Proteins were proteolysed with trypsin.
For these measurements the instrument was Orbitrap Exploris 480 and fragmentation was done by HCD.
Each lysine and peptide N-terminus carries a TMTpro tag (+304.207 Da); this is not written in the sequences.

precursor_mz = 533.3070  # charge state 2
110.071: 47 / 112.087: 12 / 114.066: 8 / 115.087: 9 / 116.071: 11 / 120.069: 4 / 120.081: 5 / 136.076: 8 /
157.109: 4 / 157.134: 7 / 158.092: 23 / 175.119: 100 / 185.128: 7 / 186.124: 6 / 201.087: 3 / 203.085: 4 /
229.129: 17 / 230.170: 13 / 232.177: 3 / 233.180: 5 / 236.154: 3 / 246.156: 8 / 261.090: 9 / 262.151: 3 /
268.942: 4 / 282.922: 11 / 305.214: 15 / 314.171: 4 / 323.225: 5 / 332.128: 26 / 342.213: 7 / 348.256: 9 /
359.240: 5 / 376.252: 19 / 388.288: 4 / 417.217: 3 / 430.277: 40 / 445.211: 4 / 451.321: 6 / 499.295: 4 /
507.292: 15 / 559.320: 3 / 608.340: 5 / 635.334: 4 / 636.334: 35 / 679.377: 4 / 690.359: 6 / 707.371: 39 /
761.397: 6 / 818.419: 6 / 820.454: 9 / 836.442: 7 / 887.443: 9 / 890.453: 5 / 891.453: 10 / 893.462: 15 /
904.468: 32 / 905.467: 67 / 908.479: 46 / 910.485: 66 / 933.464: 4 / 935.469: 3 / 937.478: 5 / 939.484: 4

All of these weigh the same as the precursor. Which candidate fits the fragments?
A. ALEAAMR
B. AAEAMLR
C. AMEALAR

The answer is C, AMEALAR.

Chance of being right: 99%
Annotated peaks: 175.119 [y(1)], 246.156 [y(2)], 359.240 [y(3)], 430.277 [y(4)], 559.320 [y(5)], 690.359 [y(6)], 376.252 [b(1)], 507.292 [b(2)], 636.334 [b(3)], 707.371 [b(4)], 820.454 [b(5)], 157.109 [y(1)-H2O], 158.092 [y(1)-NH3], 229.129 [y(2)-NH3], 342.213 [y(3)-NH3], 348.256 [a(1)], 608.340 [a(3)], 679.377 [a(4)], 314.171 [internal-EAL], 332.128 [internal-MEA], 445.211 [internal-MEAL], 112.087 [Imm-R-NH3], 305.214 [tag ion]